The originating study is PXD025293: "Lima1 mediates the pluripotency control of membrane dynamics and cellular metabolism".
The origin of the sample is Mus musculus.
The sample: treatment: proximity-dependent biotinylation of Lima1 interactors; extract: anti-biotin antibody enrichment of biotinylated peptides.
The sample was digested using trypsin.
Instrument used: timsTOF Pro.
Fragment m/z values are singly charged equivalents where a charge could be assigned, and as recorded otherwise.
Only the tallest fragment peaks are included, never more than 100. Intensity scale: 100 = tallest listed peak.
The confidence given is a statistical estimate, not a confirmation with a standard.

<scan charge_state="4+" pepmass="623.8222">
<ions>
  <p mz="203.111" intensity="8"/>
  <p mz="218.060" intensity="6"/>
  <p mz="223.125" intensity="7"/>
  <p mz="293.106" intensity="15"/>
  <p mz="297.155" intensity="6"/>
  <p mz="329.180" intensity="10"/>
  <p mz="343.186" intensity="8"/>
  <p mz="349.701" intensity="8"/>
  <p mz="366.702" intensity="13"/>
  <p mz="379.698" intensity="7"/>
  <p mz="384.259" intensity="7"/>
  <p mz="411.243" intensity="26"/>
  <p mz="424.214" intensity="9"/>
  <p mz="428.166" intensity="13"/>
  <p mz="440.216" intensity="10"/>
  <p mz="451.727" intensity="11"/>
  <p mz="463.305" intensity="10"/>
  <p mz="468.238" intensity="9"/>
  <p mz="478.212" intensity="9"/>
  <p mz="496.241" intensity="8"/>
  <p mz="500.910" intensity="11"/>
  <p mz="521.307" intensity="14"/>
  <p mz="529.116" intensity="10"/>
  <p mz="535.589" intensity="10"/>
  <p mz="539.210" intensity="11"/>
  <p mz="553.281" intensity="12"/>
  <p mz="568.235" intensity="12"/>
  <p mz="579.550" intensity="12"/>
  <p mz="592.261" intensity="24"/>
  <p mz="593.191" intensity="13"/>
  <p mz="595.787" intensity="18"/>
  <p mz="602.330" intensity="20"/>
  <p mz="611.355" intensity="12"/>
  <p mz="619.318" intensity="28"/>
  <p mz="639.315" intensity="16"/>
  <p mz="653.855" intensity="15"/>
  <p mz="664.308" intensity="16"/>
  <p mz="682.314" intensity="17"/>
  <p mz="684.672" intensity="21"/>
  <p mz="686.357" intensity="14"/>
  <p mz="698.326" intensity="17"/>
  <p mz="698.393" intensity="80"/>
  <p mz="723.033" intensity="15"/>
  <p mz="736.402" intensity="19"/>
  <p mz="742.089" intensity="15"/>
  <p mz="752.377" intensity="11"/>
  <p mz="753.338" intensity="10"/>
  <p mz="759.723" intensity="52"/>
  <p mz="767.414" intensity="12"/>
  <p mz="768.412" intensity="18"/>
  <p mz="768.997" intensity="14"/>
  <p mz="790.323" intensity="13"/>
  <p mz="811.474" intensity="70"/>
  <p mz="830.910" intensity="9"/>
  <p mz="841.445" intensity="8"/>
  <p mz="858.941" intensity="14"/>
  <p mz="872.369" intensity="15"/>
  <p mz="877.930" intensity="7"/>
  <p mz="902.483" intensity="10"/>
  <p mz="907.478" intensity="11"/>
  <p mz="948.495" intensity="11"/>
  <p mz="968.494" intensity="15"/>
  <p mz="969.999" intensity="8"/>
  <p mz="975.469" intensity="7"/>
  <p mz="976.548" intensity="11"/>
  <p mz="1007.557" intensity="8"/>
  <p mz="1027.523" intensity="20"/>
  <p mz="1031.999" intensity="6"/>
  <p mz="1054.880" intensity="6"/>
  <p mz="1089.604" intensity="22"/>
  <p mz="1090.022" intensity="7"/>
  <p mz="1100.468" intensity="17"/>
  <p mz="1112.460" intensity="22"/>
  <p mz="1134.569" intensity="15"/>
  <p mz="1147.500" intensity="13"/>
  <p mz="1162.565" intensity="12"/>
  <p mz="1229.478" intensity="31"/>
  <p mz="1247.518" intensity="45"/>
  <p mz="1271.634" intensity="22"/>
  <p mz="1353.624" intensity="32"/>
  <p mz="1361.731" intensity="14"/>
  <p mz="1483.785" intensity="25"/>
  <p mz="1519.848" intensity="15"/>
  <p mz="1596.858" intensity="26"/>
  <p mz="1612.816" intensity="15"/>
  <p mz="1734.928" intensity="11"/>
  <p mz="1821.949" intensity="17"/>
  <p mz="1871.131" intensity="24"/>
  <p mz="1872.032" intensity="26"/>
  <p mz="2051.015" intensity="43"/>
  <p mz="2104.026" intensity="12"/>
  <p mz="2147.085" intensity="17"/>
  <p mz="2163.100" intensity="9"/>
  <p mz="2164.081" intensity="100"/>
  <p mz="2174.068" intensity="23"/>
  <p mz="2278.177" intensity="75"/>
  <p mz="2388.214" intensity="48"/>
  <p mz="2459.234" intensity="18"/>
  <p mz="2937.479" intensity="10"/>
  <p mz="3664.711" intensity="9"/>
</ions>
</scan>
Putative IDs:
#1 NTILDDSHLLVHC(cam)YLSSLVHR (0.99)
Elemental formula: C109H174N32O33S
Error: -1.8 ppm
Share of listed intensity explained: 35%
Precursor neutral mass: 2491.260 Da
Cleavage: one end was not made by the enzyme
Ion assignments:
y3: 411.243
y5: 611.355
y6: 698.393
y6 2+: 349.701
y7: 811.474
y9: 1134.569
y10: 1271.634
y12: 1483.785
y13: 1596.858
y16 2+: 968.494
y17: 2051.015
y18: 2164.081
y19 3+: 759.723
b3: 329.180
y14-NH3 2+: 858.941
y15-NH3 2+: 902.483
y18-NH3: 2147.085
b9-H2O 2+: 496.241
b10-NH3 2+: 553.281
b11-H2O 2+: 602.330
b19-H2O: 2163.100
p-H2O 4+: 619.318